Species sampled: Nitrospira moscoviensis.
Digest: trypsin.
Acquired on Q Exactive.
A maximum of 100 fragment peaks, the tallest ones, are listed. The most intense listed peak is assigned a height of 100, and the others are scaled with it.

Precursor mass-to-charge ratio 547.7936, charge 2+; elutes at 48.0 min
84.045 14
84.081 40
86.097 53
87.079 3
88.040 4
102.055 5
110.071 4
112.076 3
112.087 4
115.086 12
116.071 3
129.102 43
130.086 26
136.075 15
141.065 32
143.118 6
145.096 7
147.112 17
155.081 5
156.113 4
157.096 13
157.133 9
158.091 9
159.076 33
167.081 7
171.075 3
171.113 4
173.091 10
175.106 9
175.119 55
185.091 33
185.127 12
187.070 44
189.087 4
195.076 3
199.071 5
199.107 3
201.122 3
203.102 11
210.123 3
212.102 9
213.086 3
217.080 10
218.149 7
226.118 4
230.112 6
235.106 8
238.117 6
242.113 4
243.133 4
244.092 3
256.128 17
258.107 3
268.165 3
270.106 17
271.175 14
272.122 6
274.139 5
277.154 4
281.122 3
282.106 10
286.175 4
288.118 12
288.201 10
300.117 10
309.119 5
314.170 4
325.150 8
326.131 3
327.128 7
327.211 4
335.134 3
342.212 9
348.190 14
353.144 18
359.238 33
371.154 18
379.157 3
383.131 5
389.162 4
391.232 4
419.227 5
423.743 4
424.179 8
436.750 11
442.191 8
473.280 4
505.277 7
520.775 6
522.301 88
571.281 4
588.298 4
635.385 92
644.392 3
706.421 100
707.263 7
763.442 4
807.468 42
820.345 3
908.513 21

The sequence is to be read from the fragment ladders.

With a charge of 2+, the precursor at m/z 547.7936 amounts to 1093.573 Da as a neutral molecule.

y ladder, starting at 19.018 for water plus a proton, read from the C-terminus:
y1 175.119: +156.101 = R
y2 288.201: +113.082 = L/I
y3 359.238: +71.037 = A
y4 522.301: +163.063 = Y
y5 635.385: +113.084 = L/I
y6 706.421: +71.036 = A
y7 807.468: +101.047 = T
y8 908.513: +101.045 = T
MH+ - last y ion: 186.07 = a gap that may be W, or A + D, or E + G (this step gives no order)

b series, reading in from the N-terminus, initial value a proton (1.007):
b 187.070: +186.063 = a gap that may be W, or A + D, or E + G (this step gives no order)
b 288.118: +101.048 = T
b 389.162: +101.044 = T

The steps fix <gap 186.063>TTALYALR, where a mass stands for residues that they leave open. Any L could be I.

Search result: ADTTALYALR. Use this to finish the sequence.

- AD: calculated 186.064, observed 186.063
The whole peptide comes to 1093.577 Da, against 1093.573 measured.

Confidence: very high
Marked peaks: 706.421 y6, 635.385 y5, 522.301 y4, 175.119 y1, 86.097 imm(L/I), 187.070 b2, 807.468 y7, 359.238 y3, 159.076 a2, 185.091 internal TT-H2O, 908.513 y8, 371.154 b4-H2O, 256.128 internal TTA-H2O, 270.106 b3-H2O, 136.075 imm(Y), 348.190 internal ALY, 271.175 y2-NH3, 185.127 internal AL, 288.118 b3, 203.102 internal TT, 173.091 internal TA, 288.201 y2, 217.080 internal DT, 342.212 y3-NH3, 157.133 internal AL-CO, 175.106 internal TT-CO, 158.091 y1-NH3, 235.106 internal YA, 442.191 b5-H2O, 145.096 internal TA-CO, 505.277 y4-NH3, 155.081 internal TA-H2O, 199.071 internal DT-H2O, 419.227 internal ALYA, 274.139 internal TTA, 286.175 internal TAL, 277.154 internal LY, 389.162 b4, 88.040 imm(D), 189.087 internal DT-CO, 112.087 imm(R-NH3), 268.165 internal TAL-H2O